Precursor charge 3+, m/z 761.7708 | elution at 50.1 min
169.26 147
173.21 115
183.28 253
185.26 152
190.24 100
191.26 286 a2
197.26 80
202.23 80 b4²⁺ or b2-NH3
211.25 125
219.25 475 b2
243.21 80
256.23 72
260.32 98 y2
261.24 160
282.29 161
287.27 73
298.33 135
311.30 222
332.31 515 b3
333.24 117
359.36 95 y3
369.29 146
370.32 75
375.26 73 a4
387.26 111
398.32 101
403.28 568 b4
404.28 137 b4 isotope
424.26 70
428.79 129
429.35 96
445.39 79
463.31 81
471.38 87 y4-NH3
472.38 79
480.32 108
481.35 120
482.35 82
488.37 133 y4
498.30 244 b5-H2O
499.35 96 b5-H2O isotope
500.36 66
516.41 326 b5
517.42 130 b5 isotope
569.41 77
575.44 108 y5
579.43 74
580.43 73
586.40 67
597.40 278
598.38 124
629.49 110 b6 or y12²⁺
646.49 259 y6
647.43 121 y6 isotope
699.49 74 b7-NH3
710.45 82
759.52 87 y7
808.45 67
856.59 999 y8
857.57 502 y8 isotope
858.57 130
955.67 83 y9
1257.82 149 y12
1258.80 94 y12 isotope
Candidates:
1. AFIAIISNPVNSTVPIASEVLK (confident)
PTMs: none
Precursor mass error: +0.9 ppm
Matched intensity: 58%
Bond coverage: 13 of 21
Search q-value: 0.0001
Protein's organism: Apis mellifera
Neutral mass: 2282.291 Da
Residues whose order the peaks leave open: A1-F2, I6-V10, N11-T13, L21-K22

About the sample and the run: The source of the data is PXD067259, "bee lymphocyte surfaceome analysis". This one is from Apis mellifera. Sample details: material: hemocytes; extract: cell-surface tryptic shaving peptides. Protein digestion was performed with trypsin. Precursors were fragmented using HCD; instrument: Orbitrap Exploris 240. MS2 resolution: low (0.5 m/z tolerance).